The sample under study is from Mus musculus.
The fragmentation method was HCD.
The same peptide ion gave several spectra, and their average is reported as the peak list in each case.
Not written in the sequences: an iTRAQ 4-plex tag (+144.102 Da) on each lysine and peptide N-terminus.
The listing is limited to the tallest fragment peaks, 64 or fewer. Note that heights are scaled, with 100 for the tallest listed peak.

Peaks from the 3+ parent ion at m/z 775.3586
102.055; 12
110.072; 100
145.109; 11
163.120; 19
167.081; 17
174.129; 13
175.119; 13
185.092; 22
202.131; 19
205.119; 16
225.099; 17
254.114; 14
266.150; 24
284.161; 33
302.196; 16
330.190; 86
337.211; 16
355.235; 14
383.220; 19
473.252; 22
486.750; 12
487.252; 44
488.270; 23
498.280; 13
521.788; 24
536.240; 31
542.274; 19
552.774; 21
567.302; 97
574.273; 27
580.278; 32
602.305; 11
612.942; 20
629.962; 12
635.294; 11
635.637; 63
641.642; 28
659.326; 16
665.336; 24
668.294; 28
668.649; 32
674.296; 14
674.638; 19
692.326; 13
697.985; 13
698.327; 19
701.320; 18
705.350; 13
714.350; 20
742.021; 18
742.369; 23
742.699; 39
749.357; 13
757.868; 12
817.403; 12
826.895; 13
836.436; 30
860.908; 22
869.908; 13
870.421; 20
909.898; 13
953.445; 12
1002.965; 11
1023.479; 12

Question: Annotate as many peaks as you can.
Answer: 110.072 = immonium H | 145.109 = tag ion | 167.081 = internal-SP-H2O | 185.092 = internal-SP | 202.131 = b1 | 205.119 = y2 | 225.099 = internal-SH | 266.150 = internal-PSV-H2O | 284.161 = internal-PSV | 302.196 = a2 | 330.190 = b2 | 487.252 = b9-H3PO4++ | 488.270 = y5 | 498.280 = b4 | 536.240 = b9++ | 552.774 = b10-H3PO4++ | 567.302 = b5-H3PO4 | 602.305 = b11-H3PO4++ | 714.350 = b13-H3PO4++ | 742.699 = p-H3PO4+++ | 757.868 = b14-H3PO4++ | 836.436 = b8-H3PO4 | 869.908 = b16-H3PO4++ | 870.421 = b16-H3PO4++ iso1 | 909.898 = b16-H2O++ | 1023.479 = y10

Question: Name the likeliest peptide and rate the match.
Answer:
1) GQPAS[+79.9663]PTAHMVSHSHSPSVVS (95%)

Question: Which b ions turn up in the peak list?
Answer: b1, b2, b4 and b9.

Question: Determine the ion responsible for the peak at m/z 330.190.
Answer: m/z 330.190 is due to b2, that is, the first 2 residues (GQ), charge 1+.

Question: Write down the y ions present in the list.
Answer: y2, y5 and y10.

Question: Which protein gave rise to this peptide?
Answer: Transcription cofactor vestigial-like protein 4 (Vgll4, Q80V24), residues 267 to 287.